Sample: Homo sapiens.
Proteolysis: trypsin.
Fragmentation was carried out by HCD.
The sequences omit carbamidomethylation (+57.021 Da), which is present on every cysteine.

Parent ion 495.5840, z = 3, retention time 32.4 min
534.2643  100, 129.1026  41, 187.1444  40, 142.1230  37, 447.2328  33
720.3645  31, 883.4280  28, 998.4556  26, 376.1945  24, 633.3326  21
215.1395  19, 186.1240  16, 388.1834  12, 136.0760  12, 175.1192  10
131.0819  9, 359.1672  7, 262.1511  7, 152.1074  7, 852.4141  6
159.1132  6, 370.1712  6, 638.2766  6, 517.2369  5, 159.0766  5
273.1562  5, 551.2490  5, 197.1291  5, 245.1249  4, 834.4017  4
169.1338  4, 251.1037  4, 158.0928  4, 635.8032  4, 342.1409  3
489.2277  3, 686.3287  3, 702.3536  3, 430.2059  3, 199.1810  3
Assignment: ITSGKDYSVSANSR, 0.99
Mods: none
Formula: C61H101N19O24
Calculated mass: 1483.7267 Da
Precursor error: +2.3 ppm
Protein match: L-lactate dehydrogenase C chain (LDHC, P07864)
Residues: 77-90
Precursor neutral mass: 1483.730 Da
Annotated peaks:
131.0819: internal-SA-CO
136.0760: Imm-Y
158.0928: y1-NH3
159.0766: internal-SA
175.1192: y1
186.1240: internal-GK
187.1444: a2
197.1291: b2-H2O
215.1395: b2
245.1249: y2-NH3
251.1037: internal-YS
262.1511: y2
273.1562: internal-SGK
359.1672: y3-NH3
376.1945: y3
388.1834: internal-SGKD
430.2059: y4-NH3
447.2328: y4
517.2369: y5-NH3
534.2643: y5
633.3326: y6
635.8032: y12²⁺
686.3287: y13²⁺
702.3536: y7-H2O
720.3645: y7
834.4017: b8-H2O
852.4141: b8
883.4280: y8
998.4556: y9